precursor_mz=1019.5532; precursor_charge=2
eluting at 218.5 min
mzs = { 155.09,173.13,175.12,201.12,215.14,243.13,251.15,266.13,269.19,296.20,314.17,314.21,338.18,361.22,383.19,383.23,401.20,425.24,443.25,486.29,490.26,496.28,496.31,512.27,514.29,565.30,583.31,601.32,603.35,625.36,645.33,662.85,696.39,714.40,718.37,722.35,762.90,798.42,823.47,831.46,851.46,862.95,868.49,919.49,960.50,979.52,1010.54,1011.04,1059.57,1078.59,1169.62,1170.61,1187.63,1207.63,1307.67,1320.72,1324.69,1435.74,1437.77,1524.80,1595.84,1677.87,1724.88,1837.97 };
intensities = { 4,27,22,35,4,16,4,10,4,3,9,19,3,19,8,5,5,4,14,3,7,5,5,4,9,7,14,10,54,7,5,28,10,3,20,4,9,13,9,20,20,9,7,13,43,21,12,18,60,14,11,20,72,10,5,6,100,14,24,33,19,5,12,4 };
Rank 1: SLLEASLHQVEIDLESVR (0.99)
Elemental formula: C88H148N24O31; Precursor mass error: +8.6 ppm; Matched intensity: 94%; Bonds covered: 15 of 17; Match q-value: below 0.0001; Order taken from the database: S1-L2, S16-V17
Ion assignments: 173.13 (a2), 175.12 (y1), 201.12 (b2), 215.14 (internal LE-CO), 243.13 (internal LE), 251.15 (internal LH), 266.13 (internal HQ), 296.20 (b3-H2O), 314.17 (internal LEA), 314.21 (b3), 338.18 (internal SLH), 361.22 (y3), 401.20 (internal LEAS), 425.24 (b4-H2O), 443.25 (b4), 486.29 (a5), 490.26 (y4), 496.28 (b5-H2O), 514.29 (b5), 583.31 (b6-H2O), 601.32 (b6), 603.35 (y5), 662.85 (y11++), 696.39 (b7-H2O), 714.40 (b7), 718.37 (y6), 762.90 (y13++), 798.42 (y14++), 823.47 (a8), 831.46 (y7), 851.46 (b8), 862.95 (y15++), 919.49 (y16++), 960.50 (y8), 979.52 (b9), 1010.54 (precursor-H2O++), 1011.04 (precursor-NH3++), 1059.57 (y9), 1078.59 (b10), 1169.62 (y10-H2O), 1170.61 (y10-NH3), 1187.63 (y10), 1207.63 (b11), 1307.67 (y11-NH3), 1320.72 (b12), 1324.69 (y11), 1435.74 (b13), 1437.77 (y12), 1524.80 (y13), 1595.84 (y14), 1677.87 (b15), 1724.88 (y15), 1837.97 (y16)

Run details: Derived from Bombyx mori. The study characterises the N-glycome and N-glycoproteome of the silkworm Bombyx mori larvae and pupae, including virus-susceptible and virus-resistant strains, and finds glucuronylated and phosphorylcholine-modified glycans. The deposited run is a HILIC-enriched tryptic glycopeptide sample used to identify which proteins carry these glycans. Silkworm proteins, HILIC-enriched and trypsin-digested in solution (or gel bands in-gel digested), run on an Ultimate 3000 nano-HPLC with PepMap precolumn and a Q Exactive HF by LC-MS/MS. Conditions of this sample: extract: HILIC glycopeptide enrichment, trypsin in-solution digest. Proteolysis was carried out with trypsin. The spectra come from Q Exactive HF, and fragmentation was by HCD.